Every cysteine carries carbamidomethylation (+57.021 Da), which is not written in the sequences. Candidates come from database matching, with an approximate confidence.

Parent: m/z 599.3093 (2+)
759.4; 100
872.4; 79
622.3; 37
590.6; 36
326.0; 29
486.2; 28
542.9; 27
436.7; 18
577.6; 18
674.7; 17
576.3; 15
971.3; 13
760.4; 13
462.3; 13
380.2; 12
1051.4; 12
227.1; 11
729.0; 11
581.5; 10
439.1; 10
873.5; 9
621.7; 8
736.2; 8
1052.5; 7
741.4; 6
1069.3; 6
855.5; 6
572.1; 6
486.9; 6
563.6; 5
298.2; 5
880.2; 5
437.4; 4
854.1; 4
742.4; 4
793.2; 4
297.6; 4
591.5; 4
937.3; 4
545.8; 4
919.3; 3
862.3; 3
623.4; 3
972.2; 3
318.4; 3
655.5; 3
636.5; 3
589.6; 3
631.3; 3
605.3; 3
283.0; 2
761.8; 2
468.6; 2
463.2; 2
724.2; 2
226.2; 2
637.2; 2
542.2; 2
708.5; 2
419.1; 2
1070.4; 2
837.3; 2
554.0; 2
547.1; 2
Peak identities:
m/z 462.3: y5
m/z 622.3: y6
m/z 759.4: y7
m/z 380.2: y7++
m/z 872.4: y8
m/z 436.7: y8++
m/z 971.3: y9
m/z 486.2: y9++
m/z 542.9: y10++
m/z 227.1: b2
m/z 326.0: b3
m/z 439.1: b4
m/z 576.3: b5
m/z 736.2: b6
m/z 793.2: b7
m/z 880.2: b8
m/z 937.3: b9
m/z 1051.4: b10
m/z 862.3: b8-H2O
m/z 919.3: b9-H2O
m/z 298.2: a3
m/z 590.6: parent-H2O++
m/z 463.2: y5 iso1
m/z 623.4: y6 iso1
m/z 760.4: y7 iso1
m/z 873.5: y8 iso1
m/z 972.2: y9 iso1
m/z 1052.5: b10 iso1
Best match: [+42.0106]-ALVLHCGSGNK [99%]
PTMs: acetylation on the N-terminus
Elemental formula: C50H84N16O16S
Precursor error: +5.7 ppm
Cleavages seen: 10 of 10
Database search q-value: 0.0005
Order taken from the database: none

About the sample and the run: The biological source of the sample is Oryza sativa. Experimental condition: material: undifferentiated cultured cells; extract: tryptic digest; fraction: IEF fraction 5. The protease used was trypsin. The experiment used LTQ Orbitrap as its mass spectrometer. Fragment m/z values are accurate only to about 0.5.